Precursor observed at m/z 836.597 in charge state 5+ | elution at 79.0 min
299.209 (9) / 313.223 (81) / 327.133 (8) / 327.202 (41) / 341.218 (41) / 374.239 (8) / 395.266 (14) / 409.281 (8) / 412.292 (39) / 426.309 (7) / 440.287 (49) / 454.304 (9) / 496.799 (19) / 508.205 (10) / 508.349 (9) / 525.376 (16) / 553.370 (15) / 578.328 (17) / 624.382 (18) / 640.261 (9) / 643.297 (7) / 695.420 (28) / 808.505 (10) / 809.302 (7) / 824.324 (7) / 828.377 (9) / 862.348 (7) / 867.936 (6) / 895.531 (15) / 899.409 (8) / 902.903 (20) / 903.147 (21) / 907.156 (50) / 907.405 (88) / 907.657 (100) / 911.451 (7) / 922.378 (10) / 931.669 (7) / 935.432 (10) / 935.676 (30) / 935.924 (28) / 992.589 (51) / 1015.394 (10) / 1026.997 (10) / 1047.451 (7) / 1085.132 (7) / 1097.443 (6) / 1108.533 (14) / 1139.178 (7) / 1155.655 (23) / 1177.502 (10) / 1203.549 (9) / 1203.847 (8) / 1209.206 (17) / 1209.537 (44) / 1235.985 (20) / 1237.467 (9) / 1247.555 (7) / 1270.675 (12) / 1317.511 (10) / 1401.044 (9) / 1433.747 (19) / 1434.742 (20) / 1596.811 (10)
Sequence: LGGIVLPNDGQC(+57.02)HLENNMYTMSHYYDYPSIAHLVQK picked at isotope +1 (confidence 0.40) or LGGIVLPNDGQC(+57.02)HLEN(+0.98)NMYTMSHYYDYPSIAHLVQK (confidence 0.15) or LGGIVLPNDGQC(+57.02)HLENN(+0.98)MYTMSHYYDYPSIAHLVQK (confidence 0.15) or LGGIVLPN(+0.98)DGQC(+57.02)HLENNMYTMSHYYDYPSIAHLVQK (confidence 0.15)
Annotated peaks, assuming the first:
* 313.223 = a4
* 327.133 = int(PND)
* 327.202 = int(GGIV)
* 341.218 = b4
* 374.239 = y3
* 412.292 = a5
* 440.287 = b5
* 496.799 = y9(2+)
* 525.376 = a6
* 553.370 = b6
* 578.328 = y10(2+)
* 624.382 = y5
* 695.420 = y6
* 808.505 = y7
* 895.531 = y8
* 992.589 = y9
* 1026.997 = y17(2+)
* 1108.533 = y18(2+)
* 1155.655 = y10
* 1209.206 = y30(3+)
* 1209.537 = y30(3+) isotope
* 1270.675 = y11
* 1433.747 = y12
* 1434.742 = y12 isotope
* 1596.811 = y13

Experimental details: The sample material stems from Homo sapiens. Experimental condition: strain: U2OS; treatment: hydroxyurea; time: 2 h; extract: His10-SUMO-2 conjugate purification (denaturing). The peptides result from digestion with trypsin. Fragmentation was done with HCD.